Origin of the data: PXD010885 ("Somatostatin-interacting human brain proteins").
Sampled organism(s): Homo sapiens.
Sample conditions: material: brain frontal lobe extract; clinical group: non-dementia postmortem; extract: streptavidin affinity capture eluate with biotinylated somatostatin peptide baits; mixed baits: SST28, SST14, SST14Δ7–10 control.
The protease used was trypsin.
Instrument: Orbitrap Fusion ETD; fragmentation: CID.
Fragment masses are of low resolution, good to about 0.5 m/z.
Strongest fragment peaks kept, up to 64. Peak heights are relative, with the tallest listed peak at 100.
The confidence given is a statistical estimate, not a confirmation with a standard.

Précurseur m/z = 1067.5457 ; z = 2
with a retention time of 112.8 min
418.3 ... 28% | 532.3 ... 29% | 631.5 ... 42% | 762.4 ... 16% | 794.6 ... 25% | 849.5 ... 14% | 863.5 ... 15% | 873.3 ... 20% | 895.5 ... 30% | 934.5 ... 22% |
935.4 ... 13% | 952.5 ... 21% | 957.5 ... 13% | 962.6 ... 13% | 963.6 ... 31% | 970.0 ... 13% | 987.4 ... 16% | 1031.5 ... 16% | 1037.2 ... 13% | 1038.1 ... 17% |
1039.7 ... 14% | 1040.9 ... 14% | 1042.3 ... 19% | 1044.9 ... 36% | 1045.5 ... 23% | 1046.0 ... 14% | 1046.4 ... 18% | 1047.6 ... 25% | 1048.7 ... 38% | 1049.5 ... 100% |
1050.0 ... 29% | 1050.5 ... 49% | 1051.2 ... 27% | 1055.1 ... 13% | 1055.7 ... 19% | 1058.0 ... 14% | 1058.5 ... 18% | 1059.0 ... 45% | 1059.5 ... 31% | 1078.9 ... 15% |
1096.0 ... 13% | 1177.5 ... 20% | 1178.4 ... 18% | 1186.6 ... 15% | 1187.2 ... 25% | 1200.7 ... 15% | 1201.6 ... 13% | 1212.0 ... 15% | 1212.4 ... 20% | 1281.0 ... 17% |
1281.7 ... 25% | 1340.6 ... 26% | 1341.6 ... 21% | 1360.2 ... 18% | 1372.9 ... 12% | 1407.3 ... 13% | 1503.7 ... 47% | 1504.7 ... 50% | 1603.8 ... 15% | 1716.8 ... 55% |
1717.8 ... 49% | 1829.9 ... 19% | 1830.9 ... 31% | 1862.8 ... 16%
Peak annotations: 762.4: y(7), 863.5: y(8) +T, 934.5: y(9) +A, 1177.5: y(11) +NE, 1340.6: y(12) +Y, 1503.7: y(13) +Y, 1716.8: y(15) +NV, 418.3: b(1) +[iTRAQ8plex]-I, 532.3: b(2) +N, 631.5: b(3) +V, 794.6: b(4) +Y, 957.5: b(5) +Y, 1200.7: b(7) +NE, 1372.9: b(9) +AT, 1862.8: b(14), 1059.0: prec-H2O²⁺, 1059.5: prec-NH3²⁺, 935.4: y(9) isotope, 1178.4: y(11) isotope, 1201.6: b(7) isotope, 1341.6: y(12) isotope, 1504.7: y(13) isotope, 1717.8: y(15) isotope
Candidate peptides:
  [iTRAQ8plex]-INVYYNEATGGNYVPR, 0.99
PTMs: an iTRAQ 8-plex tag on the N-terminus
Calculated monoisotopic mass: 2133.0798 Da
Intensity explained: 40%
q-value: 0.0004
Source protein: Tubulin beta-4A chain (TUBB4A, P04350)
Observed mass: 2133.077 Da